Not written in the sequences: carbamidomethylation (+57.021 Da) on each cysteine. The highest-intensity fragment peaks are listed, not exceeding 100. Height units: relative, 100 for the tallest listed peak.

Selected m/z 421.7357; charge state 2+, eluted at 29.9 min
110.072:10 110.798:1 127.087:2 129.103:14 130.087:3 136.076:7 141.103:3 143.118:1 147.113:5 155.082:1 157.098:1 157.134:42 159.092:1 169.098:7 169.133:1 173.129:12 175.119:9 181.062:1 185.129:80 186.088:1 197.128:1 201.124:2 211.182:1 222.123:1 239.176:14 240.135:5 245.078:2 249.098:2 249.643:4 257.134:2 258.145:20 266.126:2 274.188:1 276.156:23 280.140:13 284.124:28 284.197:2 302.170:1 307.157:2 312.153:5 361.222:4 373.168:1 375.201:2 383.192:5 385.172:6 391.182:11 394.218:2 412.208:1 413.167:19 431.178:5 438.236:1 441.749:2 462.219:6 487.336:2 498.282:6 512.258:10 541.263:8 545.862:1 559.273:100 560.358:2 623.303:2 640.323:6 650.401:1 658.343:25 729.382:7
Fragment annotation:
- y5+, 559.273
- b2+, 185.129
- a2+, 157.134
- int. PAD, 284.124
- y6+, 658.343
- y2+, 276.156
- y2-H2O+, 258.145
- int. PADE, 413.167
- y1-H2O+, 129.103
- y5++, 280.140
- y3+, 391.182
- y5-H2O+, 541.263
- y7+, 729.382
- int. PA, 169.098
- y4+, 462.219
- y1+, 147.113
- int. VPAD, 383.192
- int. PA-CO, 141.103
- y1-NH3+, 130.087
- b3+, 284.197
- int. DE, 245.078
- int. VP, 197.128
- y3-H2O+, 373.168
- int. VP-CO, 169.133
First choice: LAVPADEK, almost certain
Matched intensity: 75%
Protein: Alsin (ALS2, Q96Q42)
Neutral mass: 841.457 Da

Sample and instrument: In terms of species, the sample is from Homo sapiens. MS2 fragmentation method: HCD.